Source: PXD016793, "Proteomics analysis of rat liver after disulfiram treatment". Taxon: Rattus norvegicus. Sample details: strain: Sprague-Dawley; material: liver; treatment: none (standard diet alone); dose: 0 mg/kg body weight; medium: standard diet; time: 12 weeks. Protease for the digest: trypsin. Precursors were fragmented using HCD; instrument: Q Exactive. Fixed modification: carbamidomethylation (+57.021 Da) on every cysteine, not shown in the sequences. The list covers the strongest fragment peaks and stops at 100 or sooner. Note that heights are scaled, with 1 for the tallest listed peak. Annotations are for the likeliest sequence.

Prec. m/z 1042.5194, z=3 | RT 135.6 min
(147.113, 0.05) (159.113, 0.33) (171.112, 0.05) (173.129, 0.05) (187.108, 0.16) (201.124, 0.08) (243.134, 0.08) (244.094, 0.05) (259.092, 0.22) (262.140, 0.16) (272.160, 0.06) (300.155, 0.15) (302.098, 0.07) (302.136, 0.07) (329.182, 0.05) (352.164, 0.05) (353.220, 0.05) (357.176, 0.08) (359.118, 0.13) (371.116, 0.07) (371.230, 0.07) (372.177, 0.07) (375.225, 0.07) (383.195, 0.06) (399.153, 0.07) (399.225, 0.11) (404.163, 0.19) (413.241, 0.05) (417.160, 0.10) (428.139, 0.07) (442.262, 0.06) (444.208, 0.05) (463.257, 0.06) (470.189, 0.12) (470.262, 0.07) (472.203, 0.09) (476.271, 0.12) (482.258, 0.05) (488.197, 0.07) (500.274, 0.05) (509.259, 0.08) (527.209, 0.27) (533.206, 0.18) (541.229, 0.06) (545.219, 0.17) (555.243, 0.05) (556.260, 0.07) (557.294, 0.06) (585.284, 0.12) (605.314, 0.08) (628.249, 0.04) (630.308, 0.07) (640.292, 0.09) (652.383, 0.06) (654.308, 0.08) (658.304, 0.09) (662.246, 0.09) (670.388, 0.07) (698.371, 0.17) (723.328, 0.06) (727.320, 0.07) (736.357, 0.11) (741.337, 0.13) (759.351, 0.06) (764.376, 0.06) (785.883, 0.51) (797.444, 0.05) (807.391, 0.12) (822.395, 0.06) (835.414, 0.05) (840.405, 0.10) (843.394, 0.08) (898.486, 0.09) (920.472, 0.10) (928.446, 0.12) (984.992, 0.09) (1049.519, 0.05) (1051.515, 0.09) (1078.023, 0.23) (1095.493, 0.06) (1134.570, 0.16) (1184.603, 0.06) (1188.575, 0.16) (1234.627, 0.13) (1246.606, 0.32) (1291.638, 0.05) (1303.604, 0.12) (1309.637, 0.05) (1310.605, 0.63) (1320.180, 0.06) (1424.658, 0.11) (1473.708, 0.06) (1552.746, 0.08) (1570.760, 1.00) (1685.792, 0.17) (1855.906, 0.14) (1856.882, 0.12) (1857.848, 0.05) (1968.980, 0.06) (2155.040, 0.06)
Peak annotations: 147.113 = y1 +K | 262.140 = y2 +D | 375.225 = y3 +I | 476.271 = y4 +T | 605.314 = y5 +E | 736.357 = y6 +M | 807.391 = y7 +A | 920.472 = y8 +L | 1051.515 = y9 +M | 1188.575 = y10 +H | 1303.604 = y11 +D | 1473.708 = y13 +GL | 1570.760 = y14 +P | 785.883 = y14²⁺ | 1685.792 = y15 +D | 843.394 = y15²⁺ | 1855.906 = y17 +GL | 928.446 = y17²⁺ | 1968.980 = y18 +L | 984.992 = y18²⁺ | 1049.519 = y19²⁺ +E | 2155.040 = y20 +G | 1078.023 = y20²⁺ | 1134.570 = y21²⁺ +I | 1234.627 = y23²⁺ +TV | 187.108 = b2 +SV | 302.136 = b3 +D | 417.160 = b4 +D | 488.197 = b5 +A | 545.219 = b6 +G | 658.304 = b7 +I | 759.351 = b8 +T | 1552.746 = y14-H2O | 399.153 = b4-H2O | 470.189 = b5-H2O | 527.209 = b6-H2O | 640.292 = b7-H2O | 741.337 = b8-H2O | 840.405 = b9-H2O | 159.113 = a2 | 630.308 = a7 | 171.112 = int GI | 173.129 = int TV-CO | 201.124 = int TV | 243.134 = int EL | 244.094 = int DAG | 272.160 = int GIT | 300.155 = int IGE | 302.098 = int DDA | 357.176 = int DAGI | 359.118 = int DDAG | 371.230 = int GITV | 383.195 = int GLDP | 399.225 = int VIGE | 413.241 = int IGEL
Candidate: SVDDAGITVIGELGLDPGLDHMLAMETIDK
ID confidence: confident
PTMs: none | Molecular formula: C134H221N33O48S2 | Monoisotopic mass: 3124.5308 Da | Share of listed intensity explained: 62% | Bonds covered: 26 of 29 | Observed mass: 3124.536 Da | Order not shown by the fragments: S1-V2, G14-L15, G18-L19